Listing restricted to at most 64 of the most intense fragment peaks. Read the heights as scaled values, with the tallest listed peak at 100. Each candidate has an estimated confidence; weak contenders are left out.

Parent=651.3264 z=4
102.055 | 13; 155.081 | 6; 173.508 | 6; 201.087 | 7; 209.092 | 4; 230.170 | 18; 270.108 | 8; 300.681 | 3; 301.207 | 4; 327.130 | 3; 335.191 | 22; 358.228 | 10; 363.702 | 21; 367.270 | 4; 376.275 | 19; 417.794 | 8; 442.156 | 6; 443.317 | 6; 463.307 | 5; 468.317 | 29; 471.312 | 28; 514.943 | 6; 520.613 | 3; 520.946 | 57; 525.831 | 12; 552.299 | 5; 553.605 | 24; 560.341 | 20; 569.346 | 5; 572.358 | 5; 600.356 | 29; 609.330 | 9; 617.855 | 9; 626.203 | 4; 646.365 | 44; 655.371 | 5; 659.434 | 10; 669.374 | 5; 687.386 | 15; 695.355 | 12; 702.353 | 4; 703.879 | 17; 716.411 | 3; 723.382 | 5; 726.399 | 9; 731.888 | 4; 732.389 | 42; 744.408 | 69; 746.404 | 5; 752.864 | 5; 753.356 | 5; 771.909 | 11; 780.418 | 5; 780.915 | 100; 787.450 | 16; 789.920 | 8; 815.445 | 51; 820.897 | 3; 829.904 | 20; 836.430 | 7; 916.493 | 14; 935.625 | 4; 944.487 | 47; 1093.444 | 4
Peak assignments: y1 +K[TMT6plex] = 376.275; y2²⁺ +K[TMT6plex] = 367.270; y3²⁺ +T = 417.794; y4 +T = 935.625; y4²⁺ = 468.317; y5²⁺ +D = 525.831; y6²⁺ +S[Phospho] = 609.330; y8²⁺ +GD = 695.355; y9²⁺ +D = 752.864; y11²⁺ +PG = 829.904; y11³⁺ = 553.605; b1 +[TMT6plex]-A = 301.207; b2 +G = 358.228; b3 +L = 471.312; b4 +E = 600.356; b5 +S = 687.386; b6 +G = 744.408; b7 +A = 815.445; b8 +E = 944.487; y6-H3PO4²⁺ = 560.341; y7-H3PO4²⁺ = 617.855; y8-H3PO4²⁺ = 646.365; y9-H3PO4²⁺ = 703.879; y10-H3PO4²⁺ = 732.389; y11-H3PO4²⁺ = 780.915; y11-H2O²⁺ = 820.897; b5-H2O = 669.374; b6-H2O = 726.399; a3 = 443.317; a4 = 572.358; a6 = 716.411; a7 = 787.450; a8 = 916.493; internal PG = 155.081; internal AE = 201.087; internal PGD = 270.108; internal PGDG = 327.130; internal PGDGD = 442.156; imm(E) = 102.055; whole tag = 230.170
Best candidate: [TMT6plex]-AGLESGAEPGDGDS[Phospho]DTTK[TMT6plex]K[TMT6plex]
Probability correct: 0.99
Modified residues: a TMT 6/10/11-plex tag on the N-terminus, phosphorylation on S14, a TMT 6/10/11-plex tag on K18 and a TMT 6/10/11-plex tag on K19 | Monoisotopic mass: 2601.2780 Da | Error: -0.6 ppm | Share of listed intensity explained: 78% | Backbone bonds with an ion: 16 of 18 | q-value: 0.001 | Protein: H/ACA ribonucleoprotein complex subunit DKC1 (DKC1, O60832) | Protein positions: 481-499 | Species: Homo sapiens | Precursor neutral mass: 2601.276 Da

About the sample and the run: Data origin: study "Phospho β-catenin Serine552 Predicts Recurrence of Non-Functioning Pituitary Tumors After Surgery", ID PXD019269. The sample material stems from Homo sapiens. Recorded for this sample: material: pituitary tumour tissue; clinical group: non-functioning pituitary tumour; extract: TiO2 phosphopeptide enrichment; tmt channels: non-invasive/non-recurrent (126), invasive (127, 129), recurrent (130); fraction: bRPLC fraction 11. The sample was digested using trypsin. These are HCD spectra acquired on LTQ Orbitrap.